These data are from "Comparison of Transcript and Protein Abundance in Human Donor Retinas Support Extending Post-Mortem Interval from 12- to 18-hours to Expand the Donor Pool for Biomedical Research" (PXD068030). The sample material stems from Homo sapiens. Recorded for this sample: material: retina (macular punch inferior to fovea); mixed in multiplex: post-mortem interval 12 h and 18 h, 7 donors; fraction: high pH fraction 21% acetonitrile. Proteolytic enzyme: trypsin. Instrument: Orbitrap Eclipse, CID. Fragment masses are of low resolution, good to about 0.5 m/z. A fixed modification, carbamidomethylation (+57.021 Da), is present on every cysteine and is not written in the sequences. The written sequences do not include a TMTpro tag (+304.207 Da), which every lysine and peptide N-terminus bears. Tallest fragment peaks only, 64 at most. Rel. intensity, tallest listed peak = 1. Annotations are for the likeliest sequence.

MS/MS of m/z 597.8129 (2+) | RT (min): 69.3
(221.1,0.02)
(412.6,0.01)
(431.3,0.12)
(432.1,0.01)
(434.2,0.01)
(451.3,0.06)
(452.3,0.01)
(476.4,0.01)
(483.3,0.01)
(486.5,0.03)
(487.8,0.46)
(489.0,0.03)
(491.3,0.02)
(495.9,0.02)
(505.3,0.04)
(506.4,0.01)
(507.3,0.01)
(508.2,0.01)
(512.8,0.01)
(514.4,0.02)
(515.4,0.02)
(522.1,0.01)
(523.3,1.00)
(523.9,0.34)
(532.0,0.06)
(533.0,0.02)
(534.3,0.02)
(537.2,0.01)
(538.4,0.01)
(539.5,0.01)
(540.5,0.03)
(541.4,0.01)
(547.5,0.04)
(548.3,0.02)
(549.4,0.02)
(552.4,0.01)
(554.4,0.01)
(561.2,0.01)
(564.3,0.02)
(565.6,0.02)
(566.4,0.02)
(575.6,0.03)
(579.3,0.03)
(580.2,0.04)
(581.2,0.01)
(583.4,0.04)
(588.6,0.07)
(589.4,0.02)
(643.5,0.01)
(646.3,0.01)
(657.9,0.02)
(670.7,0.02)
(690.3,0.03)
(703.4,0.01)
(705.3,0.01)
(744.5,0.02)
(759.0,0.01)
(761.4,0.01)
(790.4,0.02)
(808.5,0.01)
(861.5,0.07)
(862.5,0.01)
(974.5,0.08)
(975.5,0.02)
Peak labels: y7 at 690.3, b2 at 505.3, b5 at 790.4, b6 at 861.5, b7 at 974.5, b2 13C at 506.4, b6 13C at 862.5, b7 13C at 975.5
Peptide: EAPGMALAM
P(correct): 0.80
Close rivals: other (0.20)